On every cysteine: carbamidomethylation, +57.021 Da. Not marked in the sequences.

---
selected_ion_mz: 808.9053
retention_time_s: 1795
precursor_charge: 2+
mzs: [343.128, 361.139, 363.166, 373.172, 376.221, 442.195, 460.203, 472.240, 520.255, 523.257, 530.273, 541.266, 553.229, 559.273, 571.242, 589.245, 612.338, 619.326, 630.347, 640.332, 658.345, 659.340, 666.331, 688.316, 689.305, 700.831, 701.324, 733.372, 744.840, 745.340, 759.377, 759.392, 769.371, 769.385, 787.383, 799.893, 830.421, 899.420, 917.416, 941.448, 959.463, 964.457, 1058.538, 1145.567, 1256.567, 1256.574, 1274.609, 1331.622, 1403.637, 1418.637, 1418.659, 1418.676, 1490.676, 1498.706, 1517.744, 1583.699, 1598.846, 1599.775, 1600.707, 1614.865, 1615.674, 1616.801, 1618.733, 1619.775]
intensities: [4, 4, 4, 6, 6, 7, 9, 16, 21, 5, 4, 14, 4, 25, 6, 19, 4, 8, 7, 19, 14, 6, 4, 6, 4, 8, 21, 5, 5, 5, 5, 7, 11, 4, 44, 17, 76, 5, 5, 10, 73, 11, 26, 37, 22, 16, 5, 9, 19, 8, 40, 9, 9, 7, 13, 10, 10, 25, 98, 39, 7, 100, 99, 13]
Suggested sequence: VVSGESVEPNVGNAMK
Probability correct: 99%
Competing matches: none found
Theoretical neutral mass: 1615.7876 Da
Precursor error: +5.2 ppm
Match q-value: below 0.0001
Protein match: Large ribosomal subunit protein uL2 (rplB, A0A3M7LHS9)
Organism: Chryseobacterium nematophagum
Neutral mass: 1615.796 Da
Stretches of unproven order: G12-K16
Peak labels: 1616.801 p; 830.421 y8; 959.463 y9; 787.383 b8; 1418.659 y14; 1145.567 y11; 1058.538 y10; 559.273 b6; 701.324 y14-NH3++; 520.255 y5; 640.332 b7-H2O; 799.893 p-H2O++; 1256.574 y12-H2O; 472.240 b5; 541.266 b6-H2O; 658.345 b7; 1517.744 y15; 769.371 b8-H2O; 941.448 y9-H2O; 1331.622 y13; 619.326 y6; 700.831 y14-H2O++; 630.347 a7; 759.392 a8; 373.172 internal VSGE; 1274.609 y12; 733.372 y7; 759.377 y15++; 361.139 internal SGES

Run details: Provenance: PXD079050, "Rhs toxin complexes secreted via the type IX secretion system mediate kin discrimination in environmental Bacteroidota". The sample was sourced from Chryseobacterium nematophagum. Sample details: material: culture supernatant (secreted proteins); genotype: wild type; time: overnight culture; extract: TCA precipitation. The peptides come from proteins digested with trypsin. Spectra from timsTOF HT.